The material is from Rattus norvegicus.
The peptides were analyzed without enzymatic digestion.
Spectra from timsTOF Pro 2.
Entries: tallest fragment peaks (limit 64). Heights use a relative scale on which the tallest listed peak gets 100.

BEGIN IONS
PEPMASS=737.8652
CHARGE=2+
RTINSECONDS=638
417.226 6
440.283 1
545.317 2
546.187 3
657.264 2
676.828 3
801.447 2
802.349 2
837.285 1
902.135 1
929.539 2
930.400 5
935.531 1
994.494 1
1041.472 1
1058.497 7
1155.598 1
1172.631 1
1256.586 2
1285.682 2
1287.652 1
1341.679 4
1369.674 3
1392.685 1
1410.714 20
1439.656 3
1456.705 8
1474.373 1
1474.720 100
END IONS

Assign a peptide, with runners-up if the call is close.
1. [Acetyl]-M[Oxidation]NNQKQQKPTLS, probability 99%

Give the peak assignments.
417.23: y4
545.32: y5
801.45: y7
929.54: y8
1285.68: y11
546.19: b4
802.35: b6
930.40: b7
1058.50: b8
1256.59: b10
1369.67: b11
657.26: b5-NH3
994.49: b8-CH4SO
1041.47: b8-NH3
676.83: b11-NH3++
1341.68: a11
1474.72: precursor
440.28: internal KPTL